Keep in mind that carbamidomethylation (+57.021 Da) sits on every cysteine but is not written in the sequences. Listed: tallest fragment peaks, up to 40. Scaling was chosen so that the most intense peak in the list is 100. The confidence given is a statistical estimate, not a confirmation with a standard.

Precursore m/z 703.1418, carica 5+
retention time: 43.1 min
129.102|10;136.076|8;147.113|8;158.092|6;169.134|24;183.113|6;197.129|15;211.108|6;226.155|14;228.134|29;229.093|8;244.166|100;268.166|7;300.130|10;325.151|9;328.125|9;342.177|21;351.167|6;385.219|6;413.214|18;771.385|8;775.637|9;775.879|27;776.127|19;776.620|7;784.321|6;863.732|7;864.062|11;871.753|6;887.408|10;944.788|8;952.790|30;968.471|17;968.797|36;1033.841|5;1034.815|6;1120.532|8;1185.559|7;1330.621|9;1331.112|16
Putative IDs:
- LNNAPVAGYEGDVGSKTTMRLFYPESAHFDPK: 60%
- none of these: 40%
Fragment ions: 244.166 is y2, 228.134 is b2, 169.134 is internal-PV-CO, 342.177 is b3, 413.214 is b4, 197.129 is internal-PV, 226.155 is y2-H2O, 129.102 is y1-H2O, 300.130 is internal-NNA, 325.151 is b3-NH3, 147.113 is y1, 136.076 is imm. Y, 944.788 is y25 3+, 229.093 is internal-NN, 268.166 is internal-APV, 211.108 is b2-NH3, 385.219 is a4, 1033.841 is y28 3+

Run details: Source species: Homo sapiens. Enzymatic digestion was performed using trypsin. MS/MS fragmentation: HCD.